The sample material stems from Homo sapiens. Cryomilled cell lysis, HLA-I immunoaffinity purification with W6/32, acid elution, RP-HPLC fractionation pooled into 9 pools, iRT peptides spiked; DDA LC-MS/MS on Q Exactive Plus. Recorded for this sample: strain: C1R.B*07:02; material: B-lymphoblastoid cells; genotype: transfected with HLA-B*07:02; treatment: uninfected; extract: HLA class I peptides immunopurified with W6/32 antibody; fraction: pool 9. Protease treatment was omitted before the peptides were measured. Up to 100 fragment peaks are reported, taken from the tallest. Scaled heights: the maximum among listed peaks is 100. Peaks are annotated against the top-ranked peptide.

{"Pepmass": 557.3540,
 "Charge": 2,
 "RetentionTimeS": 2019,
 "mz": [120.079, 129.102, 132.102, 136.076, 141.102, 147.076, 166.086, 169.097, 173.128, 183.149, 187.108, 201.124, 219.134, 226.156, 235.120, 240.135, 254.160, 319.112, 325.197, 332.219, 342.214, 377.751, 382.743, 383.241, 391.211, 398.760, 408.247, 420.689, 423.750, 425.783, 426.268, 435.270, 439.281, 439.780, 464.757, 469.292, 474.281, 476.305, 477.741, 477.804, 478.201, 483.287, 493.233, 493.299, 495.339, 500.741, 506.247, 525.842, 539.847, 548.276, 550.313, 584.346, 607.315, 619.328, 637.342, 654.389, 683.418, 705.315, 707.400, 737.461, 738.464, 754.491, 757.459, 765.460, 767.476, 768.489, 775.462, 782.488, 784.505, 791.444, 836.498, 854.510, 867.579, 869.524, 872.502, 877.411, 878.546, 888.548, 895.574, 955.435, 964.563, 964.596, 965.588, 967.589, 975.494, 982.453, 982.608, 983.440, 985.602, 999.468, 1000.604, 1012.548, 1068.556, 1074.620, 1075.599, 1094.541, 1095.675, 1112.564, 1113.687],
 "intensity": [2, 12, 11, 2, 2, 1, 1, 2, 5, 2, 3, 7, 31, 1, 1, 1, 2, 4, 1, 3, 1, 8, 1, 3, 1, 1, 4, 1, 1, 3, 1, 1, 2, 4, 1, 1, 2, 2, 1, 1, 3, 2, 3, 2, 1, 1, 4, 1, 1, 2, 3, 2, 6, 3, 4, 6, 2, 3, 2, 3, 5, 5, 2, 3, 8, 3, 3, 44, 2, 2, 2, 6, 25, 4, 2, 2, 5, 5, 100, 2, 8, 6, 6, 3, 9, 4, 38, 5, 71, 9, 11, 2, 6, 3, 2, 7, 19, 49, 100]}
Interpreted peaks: [(132.10, "y1 +L"), (219.13, "y2 +S"), (332.22, "y3 +L"), (775.46, "y7"), (888.55, "y8 +I"), (985.60, "y9 +P"), (493.30, "y9 2+"), (226.16, "b2 +KP"), (495.34, "b4 +IR"), (683.42, "b6 +ST"), (342.21, "b6 2+"), (782.49, "b7 +V"), (895.57, "b8 +L"), (982.61, "b9 +S"), (201.12, "y2-H2O"), (757.46, "y7-H2O"), (967.59, "y9-H2O"), (765.46, "b7-NH3"), (382.74, "b7-H2O 2+"), (383.24, "b7-NH3 2+"), (878.55, "b8-NH3"), (439.28, "b8-H2O 2+"), (439.78, "b8-NH3 2+"), (964.60, "b9-H2O"), (965.59, "b9-NH3"), (483.29, "b9-NH3 2+"), (754.49, "a7"), (867.58, "a8"), (654.39, "internal-PIRSTV")]
Rank 1: KPIRSTVLSL, 99%
Mods: none; Elemental formula: C50H92N14O14; Calculated mass: 1112.6917 Da; Precursor error: +1.5 ppm; Bonds covered: 8 of 9; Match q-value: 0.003; Measured neutral mass: 1112.693 Da